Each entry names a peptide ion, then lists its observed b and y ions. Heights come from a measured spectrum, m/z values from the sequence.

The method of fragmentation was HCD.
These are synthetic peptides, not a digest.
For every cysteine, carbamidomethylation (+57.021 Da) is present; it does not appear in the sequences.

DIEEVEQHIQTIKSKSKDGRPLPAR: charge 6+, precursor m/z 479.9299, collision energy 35
m=172.108 i=1 <y3 2+>;
m=175.119 i=30 <y1>;
m=229.118 i=23 <b2>;
m=246.156 i=1 <y2>;
m=277.176 i=1 <y5 2+>;
m=343.209 i=10 <y3>;
m=355.227 i=1 <y6 2+>;
m=358.161 i=2 <b3>;
m=383.738 i=100 <y7 2+>;
m=408.911 i=3 <y11 3+>;
m=437.921 i=9 <y12 3+>;
m=441.251 i=11 <y8 2+>;
m=480.620 i=20 <y13 3+>;
m=505.299 i=6 <y9 2+>;
m=548.815 i=19 <y10 2+>;
m=551.997 i=8 <y15 3+>;
m=553.346 i=11 <y5>;
m=594.683 i=9 <y16 3+>;
m=612.862 i=7 <y11 2+>;
m=632.378 i=12 <y17 3+>;
m=656.378 i=27 <y12 2+>;
m=665.357 i=2 <b17 3+>;
m=678.064 i=11 <y18 3+>;
m=720.426 i=13 <y13 2+>;
m=763.764 i=2 <y20 3+>;
m=766.468 i=2 <y7>;
m=776.968 i=3 <y14 2+>;
m=827.492 i=3 <y15 2+>;
m=891.521 i=3 <y16 2+>;
m=948.063 i=2 <y17 2+>

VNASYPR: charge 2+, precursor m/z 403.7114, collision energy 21
m=175.119 i=2 <y1>;
m=214.119 i=51 <b2>;
m=261.637 i=1 <y4 2+>;
m=272.172 i=14 <y2>;
m=285.156 i=12 <b3>;
m=297.156 i=2 <y5 2+>;
m=354.177 i=8 <y6 2+>;
m=372.188 i=2 <b4>;
m=435.235 i=36 <y3>;
m=522.267 i=42 <y4>;
m=535.251 i=1 <b5>;
m=593.304 i=100 <y5>;
m=707.347 i=46 <y6>

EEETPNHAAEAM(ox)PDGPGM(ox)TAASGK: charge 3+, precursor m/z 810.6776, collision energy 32
m=147.113 i=4 <y1>;
m=204.134 i=10 <y2>;
m=259.092 i=18 <b2>;
m=291.166 i=21 <y3>;
m=362.203 i=18 <y4>;
m=388.135 i=11 <b3>;
m=418.203 i=18 <y9 2+>;
m=433.241 i=10 <y5>;
m=446.713 i=13 <y10 2+>;
m=489.183 i=5 <b4>;
m=534.288 i=17 <y6>;
m=552.753 i=90 <y12 2+>;
m=554.731 i=13 <b10 2+>;
m=590.249 i=13 <b11 2+>;
m=626.271 i=8 <y13 2+>;
m=663.767 i=7 <b12 2+>;
m=835.398 i=30 <y9>;
m=837.337 i=10 <b7>;
m=892.419 i=56 <y10>;
m=908.374 i=11 <b8>;
m=971.425 i=6 <y20 2+>;
m=979.412 i=12 <b9>;
m=1007.446 i=17 <y11>;
m=1104.499 i=100 <y12>;
m=1108.454 i=13 <b10>;
m=1179.491 i=35 <b11>;
m=1326.527 i=32 <b12>

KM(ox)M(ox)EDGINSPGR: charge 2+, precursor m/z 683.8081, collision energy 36
m=175.119 i=11 <y1>;
m=276.138 i=12 <b2>;
m=329.193 i=41 <y3>;
m=416.225 i=25 <y4>;
m=530.268 i=41 <y5>;
m=667.243 i=3 <b5>;
m=700.374 i=100 <y7>;
m=815.401 i=55 <y8>;
m=944.443 i=48 <y9>;
m=1091.479 i=28 <y10>;
m=1238.514 i=4 <y11>

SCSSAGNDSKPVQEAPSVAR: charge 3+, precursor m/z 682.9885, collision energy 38
m=175.119 i=11 <y1>;
m=246.156 i=4 <y2>;
m=248.070 i=40 <b2>;
m=265.158 i=5 <y5 2+>;
m=300.677 i=1 <y6 2+>;
m=335.102 i=7 <b3>;
m=345.224 i=2 <y3>;
m=422.134 i=1 <b4>;
m=432.257 i=4 <y4>;
m=527.288 i=8 <y10 2+>;
m=529.309 i=39 <y5>;
m=591.336 i=6 <y11 2+>;
m=600.346 i=30 <y6>;
m=634.852 i=4 <y12 2+>;
m=692.365 i=1 <y13 2+>;
m=729.389 i=19 <y7>;
m=749.386 i=1 <y14 2+>;
m=777.897 i=6 <y15 2+>;
m=813.416 i=3 <y16 2+>;
m=856.932 i=4 <y17 2+>;
m=857.448 i=24 <y8>;
m=900.448 i=4 <y18 2+>;
m=956.516 i=8 <y9>;
m=1053.569 i=100 <y10>;
m=1181.664 i=4 <y11>;
m=1268.696 i=4 <y12>;
m=1383.723 i=2 <y13>;
m=1554.787 i=1 <y15>

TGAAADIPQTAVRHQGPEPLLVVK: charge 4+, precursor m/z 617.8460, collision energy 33
m=147.113 i=11 <y1>;
m=159.076 i=63 <b2>;
m=173.128 i=2 <y3 2+>;
m=230.114 i=46 <b3>;
m=246.181 i=12 <y2>;
m=301.151 i=15 <b4>;
m=345.250 i=6 <y3>;
m=372.188 i=5 <b5>;
m=447.787 i=2 <y8 2+>;
m=458.334 i=4 <y4>;
m=487.215 i=12 <b6>;
m=591.344 i=2 <y16 3+>;
m=600.299 i=7 <b7>;
m=623.695 i=90 <y17 3+>;
m=661.390 i=7 <y18 3+>;
m=668.471 i=10 <y6>;
m=686.907 i=4 <y12 2+>;
m=697.352 i=3 <b8>;
m=699.732 i=2 <y19 3+>;
m=723.411 i=8 <y20 3+>;
m=736.441 i=8 <y13 2+>;
m=747.090 i=3 <y21 3+>;
m=771.959 i=12 <y14 2+>;
m=822.483 i=32 <y15 2+>;
m=886.513 i=18 <y16 2+>;
m=894.566 i=3 <y8>;
m=935.039 i=100 <y17 2+>;
m=951.587 i=6 <y9>;
m=991.581 i=3 <y18 2+>;
m=1049.094 i=5 <y19 2+>;
m=1084.613 i=2 <y20 2+>

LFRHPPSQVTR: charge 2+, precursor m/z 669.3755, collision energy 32
m=175.119 i=36 <y1>;
m=261.160 i=5 <b2>;
m=392.719 i=9 <y7 2+>;
m=417.261 i=57 <b3>;
m=461.249 i=8 <y8 2+>;
m=482.262 i=12 <b8 2+>;
m=531.796 i=7 <b9 2+>;
m=539.299 i=6 <y9 2+>;
m=554.320 i=34 <b4>;
m=582.320 i=8 <b10 2+>;
m=612.833 i=9 <y10 2+>;
m=687.378 i=12 <y6>;
m=784.431 i=100 <y7>;
m=921.490 i=70 <y8>;
m=1163.632 i=5 <b10>

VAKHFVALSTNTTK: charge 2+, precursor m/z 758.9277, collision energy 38
m=147.113 i=100 <y1>;
m=171.113 i=30 <b2>;
m=248.160 i=61 <y2>;
m=349.208 i=53 <y3>;
m=463.251 i=29 <y4>;
m=564.299 i=35 <y5>;
m=583.335 i=58 <b5>;
m=651.331 i=50 <y6>;
m=764.415 i=25 <y7>;
m=835.452 i=63 <y8>;
m=934.520 i=62 <y9>;
m=1081.589 i=63 <y10>;
m=1218.648 i=17 <y11>

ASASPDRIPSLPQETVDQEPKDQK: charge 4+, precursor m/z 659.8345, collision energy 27
m=147.113 i=2 <y1>;
m=159.076 i=29 <b2>;
m=230.114 i=6 <b3>;
m=275.171 i=24 <y2>;
m=308.177 i=2 <y5 2+>;
m=317.146 i=18 <b4>;
m=343.167 i=1 <b7 2+>;
m=390.198 i=2 <y3>;
m=399.709 i=1 <b8 2+>;
m=414.198 i=1 <b5>;
m=436.727 i=6 <y7 2+>;
m=448.235 i=2 <b9 2+>;
m=491.751 i=7 <b10 2+>;
m=494.241 i=4 <y8 2+>;
m=514.586 i=96 <y13 3+>;
m=543.775 i=2 <y9 2+>;
m=548.293 i=7 <b11 2+>;
m=552.281 i=4 <y14 3+>;
m=594.299 i=8 <y10 2+>;
m=596.820 i=1 <b12 2+>;
m=613.643 i=8 <y16 3+>;
m=615.346 i=15 <y5>;
m=658.820 i=12 <y11 2+>;
m=685.326 i=3 <b7>;
m=703.371 i=2 <y18 3+>;
m=722.849 i=8 <y12 2+>;
m=725.370 i=2 <b14 2+>;
m=741.713 i=1 <y19 3+>;
m=744.389 i=4 <y6>;
m=771.376 i=100 <y13 2+>;
m=774.064 i=85 <y20 3+>;
m=798.410 i=10 <b8>;
m=803.075 i=39 <y21 3+>;
m=825.428 i=2 <b16 2+>;
m=826.754 i=54 <y22 3+>;
m=827.918 i=3 <y14 2+>;
m=855.765 i=9 <y23 3+>;
m=871.434 i=2 <y15 2+>;
m=872.447 i=5 <y7>;
m=919.960 i=7 <y16 2+>;
m=982.495 i=11 <b10>;
m=987.474 i=10 <y8>;
m=1086.543 i=4 <y9>;
m=1095.579 i=34 <b11>;
m=1187.590 i=3 <y10>;
m=1316.633 i=3 <y11>;
m=1449.733 i=1 <b14>

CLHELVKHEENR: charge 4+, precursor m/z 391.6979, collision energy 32
m=175.119 i=61 <y1>;
m=206.094 i=4 <b3 2+>;
m=270.615 i=2 <b4 2+>;
m=274.122 i=4 <b2>;
m=274.127 i=4 <y4 2+>;
m=289.162 i=47 <y2>;
m=342.189 i=2 <y8 3+>;
m=342.657 i=100 <y5 2+>;
m=385.204 i=5 <y9 3+>;
m=406.704 i=33 <y6 2+>;
m=411.181 i=22 <b3>;
m=418.204 i=39 <y3>;
m=430.890 i=48 <y10 3+>;
m=456.238 i=23 <y7 2+>;
m=468.585 i=8 <y11 3+>;
m=512.780 i=12 <y8 2+>;
m=540.224 i=11 <b4>;
m=547.247 i=85 <y4>;
m=577.302 i=17 <y9 2+>;
m=645.831 i=4 <y10 2+>;
m=653.308 i=4 <b5>;
m=684.306 i=75 <y5>;
m=752.376 i=2 <b6>;
m=812.401 i=15 <y6>;
m=911.469 i=5 <y7>